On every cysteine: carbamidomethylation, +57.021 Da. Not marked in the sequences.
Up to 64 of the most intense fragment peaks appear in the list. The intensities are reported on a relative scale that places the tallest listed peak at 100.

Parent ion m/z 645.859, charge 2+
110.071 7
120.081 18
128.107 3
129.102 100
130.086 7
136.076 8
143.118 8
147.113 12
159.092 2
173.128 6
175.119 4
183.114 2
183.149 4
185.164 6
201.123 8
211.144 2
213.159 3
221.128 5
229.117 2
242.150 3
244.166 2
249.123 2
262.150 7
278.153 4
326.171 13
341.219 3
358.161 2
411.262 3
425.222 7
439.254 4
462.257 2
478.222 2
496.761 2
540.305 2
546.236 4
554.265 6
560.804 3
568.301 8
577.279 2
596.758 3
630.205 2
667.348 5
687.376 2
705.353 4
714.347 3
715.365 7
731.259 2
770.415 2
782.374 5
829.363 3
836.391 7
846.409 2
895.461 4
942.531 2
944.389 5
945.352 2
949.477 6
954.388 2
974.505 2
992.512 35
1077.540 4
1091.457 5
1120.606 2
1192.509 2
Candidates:
1. GLKPLDIEFMK (99%)
Bonds covered: 9 of 10 | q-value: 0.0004 | From protein: Septin-7 (Septin7, O55131) | Residues: 170-180 | Taxon: Mus musculus | Precursor neutral mass: 1289.703 Da | Stretches of unproven order: G1-L2
Explained peaks: y1 +K = 147.113, y2 +M = 278.153, y3 +F = 425.222, y4 +E = 554.265, y5 +I = 667.348, y6 +D = 782.374, y7 +L = 895.461, y8 +P = 992.512, y8²⁺ = 496.761, y9 +K = 1120.606, y9²⁺ = 560.804, y1-H2O = 129.102, y1-NH3 = 130.086, y8-H2O = 974.505, a2 = 143.118, internal PLD = 326.171, internal DIE = 358.161, internal PLDI = 439.254, internal PLDIE = 568.301, internal PLDIEF = 715.365, immonium F = 120.081

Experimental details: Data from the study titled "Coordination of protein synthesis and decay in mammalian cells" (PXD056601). Derived from Mus musculus. Enzyme used for proteolysis: trypsin. Mass spectrometer Orbitrap Exploris 480, fragmentation HCD.